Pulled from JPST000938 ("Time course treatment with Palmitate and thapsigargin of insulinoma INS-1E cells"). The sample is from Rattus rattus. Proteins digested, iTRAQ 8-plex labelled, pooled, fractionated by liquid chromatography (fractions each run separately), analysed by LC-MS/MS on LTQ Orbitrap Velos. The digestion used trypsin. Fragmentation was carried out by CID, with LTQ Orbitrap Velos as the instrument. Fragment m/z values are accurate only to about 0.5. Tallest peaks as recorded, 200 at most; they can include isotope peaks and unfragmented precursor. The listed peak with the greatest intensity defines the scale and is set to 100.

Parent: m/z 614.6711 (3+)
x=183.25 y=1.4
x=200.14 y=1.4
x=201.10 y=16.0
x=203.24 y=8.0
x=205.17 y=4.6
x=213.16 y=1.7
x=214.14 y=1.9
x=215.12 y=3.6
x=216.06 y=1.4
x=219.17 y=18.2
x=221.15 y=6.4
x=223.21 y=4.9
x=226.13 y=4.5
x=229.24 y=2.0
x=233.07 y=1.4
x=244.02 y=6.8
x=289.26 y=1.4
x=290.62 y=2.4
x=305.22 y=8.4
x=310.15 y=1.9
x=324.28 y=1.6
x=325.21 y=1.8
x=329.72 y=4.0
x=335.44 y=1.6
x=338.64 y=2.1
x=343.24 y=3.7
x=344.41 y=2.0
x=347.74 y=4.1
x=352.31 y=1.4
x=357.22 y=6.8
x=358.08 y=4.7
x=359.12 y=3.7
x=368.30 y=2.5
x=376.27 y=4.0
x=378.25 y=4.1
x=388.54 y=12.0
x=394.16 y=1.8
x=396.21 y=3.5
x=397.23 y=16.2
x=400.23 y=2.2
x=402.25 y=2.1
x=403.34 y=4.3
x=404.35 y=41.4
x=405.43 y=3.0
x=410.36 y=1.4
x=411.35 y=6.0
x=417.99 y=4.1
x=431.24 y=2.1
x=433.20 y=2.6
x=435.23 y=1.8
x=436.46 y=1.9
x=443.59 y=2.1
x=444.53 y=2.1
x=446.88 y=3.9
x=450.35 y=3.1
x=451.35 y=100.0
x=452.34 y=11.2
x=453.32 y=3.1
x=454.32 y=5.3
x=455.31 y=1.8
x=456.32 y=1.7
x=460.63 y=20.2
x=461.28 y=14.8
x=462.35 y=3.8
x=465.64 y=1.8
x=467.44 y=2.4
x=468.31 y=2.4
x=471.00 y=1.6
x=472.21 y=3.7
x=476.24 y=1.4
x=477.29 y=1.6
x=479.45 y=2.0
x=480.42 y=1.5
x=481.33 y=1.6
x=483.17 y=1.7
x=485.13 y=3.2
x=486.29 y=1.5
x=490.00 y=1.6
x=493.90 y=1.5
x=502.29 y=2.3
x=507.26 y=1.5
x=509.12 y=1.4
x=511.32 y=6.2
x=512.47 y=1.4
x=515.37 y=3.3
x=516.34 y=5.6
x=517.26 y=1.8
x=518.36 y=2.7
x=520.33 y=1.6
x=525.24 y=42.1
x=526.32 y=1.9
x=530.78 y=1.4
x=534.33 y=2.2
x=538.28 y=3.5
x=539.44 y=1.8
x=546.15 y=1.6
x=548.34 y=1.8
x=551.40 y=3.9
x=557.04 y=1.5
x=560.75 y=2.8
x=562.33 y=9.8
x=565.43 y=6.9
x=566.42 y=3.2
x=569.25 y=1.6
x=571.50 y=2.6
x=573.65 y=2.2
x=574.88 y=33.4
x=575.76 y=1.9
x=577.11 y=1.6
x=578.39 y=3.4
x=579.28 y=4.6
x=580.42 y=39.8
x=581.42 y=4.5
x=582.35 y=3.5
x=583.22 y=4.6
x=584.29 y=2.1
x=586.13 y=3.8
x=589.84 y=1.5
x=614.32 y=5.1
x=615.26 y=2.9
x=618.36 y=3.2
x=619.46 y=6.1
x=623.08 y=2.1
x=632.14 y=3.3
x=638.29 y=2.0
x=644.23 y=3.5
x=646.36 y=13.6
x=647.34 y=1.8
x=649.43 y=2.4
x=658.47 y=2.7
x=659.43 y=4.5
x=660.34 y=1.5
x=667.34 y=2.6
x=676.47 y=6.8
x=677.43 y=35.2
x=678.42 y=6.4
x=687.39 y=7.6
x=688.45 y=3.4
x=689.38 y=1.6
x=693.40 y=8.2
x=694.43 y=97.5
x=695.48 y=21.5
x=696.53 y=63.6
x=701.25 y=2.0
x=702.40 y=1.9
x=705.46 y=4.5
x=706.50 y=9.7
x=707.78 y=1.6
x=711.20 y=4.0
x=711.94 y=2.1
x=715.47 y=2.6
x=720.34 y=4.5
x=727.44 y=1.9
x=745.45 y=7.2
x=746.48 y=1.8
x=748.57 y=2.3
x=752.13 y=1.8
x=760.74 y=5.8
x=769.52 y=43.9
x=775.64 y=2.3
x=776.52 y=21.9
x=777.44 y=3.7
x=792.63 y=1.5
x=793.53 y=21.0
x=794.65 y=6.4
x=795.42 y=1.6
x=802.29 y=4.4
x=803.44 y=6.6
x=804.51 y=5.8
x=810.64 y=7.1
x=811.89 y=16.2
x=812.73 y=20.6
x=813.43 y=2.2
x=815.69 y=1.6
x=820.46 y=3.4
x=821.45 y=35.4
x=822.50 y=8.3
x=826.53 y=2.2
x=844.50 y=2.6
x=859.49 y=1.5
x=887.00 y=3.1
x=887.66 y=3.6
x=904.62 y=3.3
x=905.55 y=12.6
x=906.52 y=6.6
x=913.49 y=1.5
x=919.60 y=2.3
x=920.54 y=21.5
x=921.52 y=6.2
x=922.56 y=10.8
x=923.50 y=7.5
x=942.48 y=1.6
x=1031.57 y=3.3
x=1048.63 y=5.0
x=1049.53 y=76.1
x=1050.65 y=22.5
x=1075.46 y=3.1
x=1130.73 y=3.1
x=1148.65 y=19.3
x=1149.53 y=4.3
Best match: (+304.21)-VGGTSDVEVNEK(+304.21), high
Mods: an iTRAQ 8-plex tag on the N-terminus and an iTRAQ 8-plex tag on K12 | Precursor mass error: -4.2 ppm | Protein: 60 kDa heat shock protein, mitochondrial (Hspd1, P63039) | Location: 406-417 | Order not shown by the fragments: none
What each peak is: 397.23 -> y4(2+) | 404.35 -> b1 | 405.43 -> b1 isotope | 451.35 -> y1 | 452.34 -> y1 isotope | 460.63 -> b7(2+) | 518.36 -> b3 | 525.24 -> b8(2+) | 562.33 -> y2-18 | 574.88 -> b9(2+) | 580.42 -> y2 | 581.42 -> y2 isotope | 619.46 -> b4 | 676.47 -> y3-18 | 677.43 -> y3-17 | 694.43 -> y3 | 695.48 -> y3 isotope | 696.53 -> b11(2+) | 706.50 -> b5 | 776.52 -> y4-17 | 777.44 -> y4-17 isotope | 793.53 -> y4 | 794.65 -> y4 isotope | 821.45 -> b6 | 822.50 -> b6 isotope | 905.55 -> y5-17 | 906.52 -> y5-17 isotope | 920.54 -> b7 | 921.52 -> b7 isotope | 922.56 -> y5 | 923.50 -> y5 isotope | 1049.53 -> b8 | 1050.65 -> b8 isotope | 1148.65 -> b9 | 1149.53 -> b9 isotope